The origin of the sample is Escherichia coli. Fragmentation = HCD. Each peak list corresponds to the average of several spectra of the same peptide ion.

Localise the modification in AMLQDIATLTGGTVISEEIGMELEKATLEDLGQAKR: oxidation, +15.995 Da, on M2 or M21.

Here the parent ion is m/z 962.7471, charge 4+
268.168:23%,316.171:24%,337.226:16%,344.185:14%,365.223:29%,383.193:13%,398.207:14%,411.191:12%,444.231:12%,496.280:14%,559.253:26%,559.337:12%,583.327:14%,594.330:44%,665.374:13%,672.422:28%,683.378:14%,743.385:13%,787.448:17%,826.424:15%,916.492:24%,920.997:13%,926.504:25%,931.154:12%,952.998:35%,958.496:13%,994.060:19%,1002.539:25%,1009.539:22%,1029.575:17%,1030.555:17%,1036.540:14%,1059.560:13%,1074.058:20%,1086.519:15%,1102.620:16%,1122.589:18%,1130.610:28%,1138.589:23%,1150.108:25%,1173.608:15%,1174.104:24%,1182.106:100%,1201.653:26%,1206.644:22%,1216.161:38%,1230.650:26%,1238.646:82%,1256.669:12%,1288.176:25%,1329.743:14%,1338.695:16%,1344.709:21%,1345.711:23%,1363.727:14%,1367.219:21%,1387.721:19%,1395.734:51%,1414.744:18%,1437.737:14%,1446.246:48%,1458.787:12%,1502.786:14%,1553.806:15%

Supporting ion data: y21++ at 1182.106, y22++ at 1238.646 and y26++ at 1395.734. Fit: M21, not M2. M21 carries the modification: AMLQDIATLTGGTVISEEIGM[Oxidation]ELEKATLEDLGQAKR.

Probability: 99%
Explained peaks: y5 = 559.337 | y6 = 672.422 | y7 = 787.448 | y8 = 916.492 | y9 = 1029.575 | y10 = 1130.610 | y11 = 1201.653 | y12 = 1329.743 | y12++ = 665.374 | y13 = 1458.787 | y17++ = 952.998 | y18++ = 1009.539 | y19++ = 1074.058 | y20++ = 1138.589 | y21++ = 1182.106 | y22++ = 1238.646 | y23++ = 1288.176 | y24++ = 1338.695 | y25++ = 1367.219 | y26++ = 1395.734 | y27++ = 1446.246 | y28++ = 1502.786 | y30+++ = 1059.560 | b3 = 316.171 | b4 = 444.231 | b5 = 559.253 | b7 = 743.385 | y17-CH4SO++ = 920.997 | y21-CH4SO++ = 1150.108 | y21-NH3++ = 1173.608 | y22-CH4SO++ = 1206.644 | y26-CH4SO++ = 1363.727 | y27-NH3++ = 1437.737 | b8-H2O = 826.424 | parent-NH3++++ = 958.496 | TLE internal = 344.185 | y21-NH3++ isotope = 1174.104